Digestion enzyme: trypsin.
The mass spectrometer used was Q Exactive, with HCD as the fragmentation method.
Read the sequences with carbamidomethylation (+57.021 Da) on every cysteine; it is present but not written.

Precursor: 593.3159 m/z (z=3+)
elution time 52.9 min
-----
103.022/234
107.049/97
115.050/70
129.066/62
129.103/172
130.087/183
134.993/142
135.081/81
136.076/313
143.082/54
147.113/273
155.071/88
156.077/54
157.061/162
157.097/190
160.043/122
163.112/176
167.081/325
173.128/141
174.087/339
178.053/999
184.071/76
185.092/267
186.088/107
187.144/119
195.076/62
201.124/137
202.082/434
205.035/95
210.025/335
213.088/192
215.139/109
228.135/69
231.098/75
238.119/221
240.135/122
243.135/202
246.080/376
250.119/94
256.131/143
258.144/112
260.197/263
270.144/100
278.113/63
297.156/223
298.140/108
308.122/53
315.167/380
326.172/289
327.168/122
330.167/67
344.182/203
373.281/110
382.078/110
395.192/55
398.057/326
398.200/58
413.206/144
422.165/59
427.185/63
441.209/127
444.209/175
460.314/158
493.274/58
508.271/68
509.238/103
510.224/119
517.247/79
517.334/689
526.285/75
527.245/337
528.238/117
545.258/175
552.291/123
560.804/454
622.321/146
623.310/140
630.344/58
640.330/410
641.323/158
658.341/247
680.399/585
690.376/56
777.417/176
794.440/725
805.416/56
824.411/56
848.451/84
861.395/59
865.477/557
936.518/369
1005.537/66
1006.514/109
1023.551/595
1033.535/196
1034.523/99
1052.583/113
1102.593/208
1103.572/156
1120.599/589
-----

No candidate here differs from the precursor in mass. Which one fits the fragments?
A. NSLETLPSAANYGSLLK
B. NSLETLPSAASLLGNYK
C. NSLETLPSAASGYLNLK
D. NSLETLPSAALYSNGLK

A, which is NSLETLPSAANYGSLLK. Matched b and y ions: 18 for A, 12 for B, 13 for C and 13 for D.

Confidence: very strong
Ions assigned: 129.103 [y1-H2O], 130.087 [y1-NH3], 136.076 [imm(Y)], 143.082 [internal AA], 147.113 [y1], 157.097 [internal PS-CO], 167.081 [internal PS-H2O], 173.128 [internal SL-CO], 174.087 [a2], 184.071 [b2-H2O], 185.092 [internal PS], 186.088 [internal AN], 187.144 [y3 2+], 201.124 [internal SL], 202.082 [b2], 213.088 [internal ET-H2O], 215.139 [internal TL], 231.098 [internal ET], 238.119 [internal PSA-H2O], 240.135 [internal GSL-H2O], 243.135 [internal LE], 250.119 [internal NY-CO], 256.131 [internal PSA], 258.144 [internal GSL], 260.197 [y2], 278.113 [internal NY], 297.156 [b3-H2O], 298.140 [b3-NH3], 308.122 [internal YGS], 315.167 [b3], 326.172 [internal LET-H2O], 327.168 [internal PSAA], 330.167 [internal SLE], 344.182 [internal LET], 373.281 [y3], 422.165 [internal NYGS], 427.185 [b4-NH3], 441.209 [internal PSAAN], 444.209 [b4], 460.314 [y4], 517.334 [y5], 527.245 [b5-H2O], 545.258 [b5], 552.291 [y11-NH3 2+], 560.804 [y11 2+], 630.344 [a6], 640.330 [b6-H2O], 658.341 [b6], 680.399 [y6], 777.417 [y7-NH3], 794.440 [y7], 824.411 [b8-H2O], 848.451 [y8-NH3], 865.477 [y8], 936.518 [y9], 1005.537 [y10-H2O], 1006.514 [y10-NH3], 1023.551 [y10], 1102.593 [y11-H2O], 1103.572 [y11-NH3], 1120.599 [y11]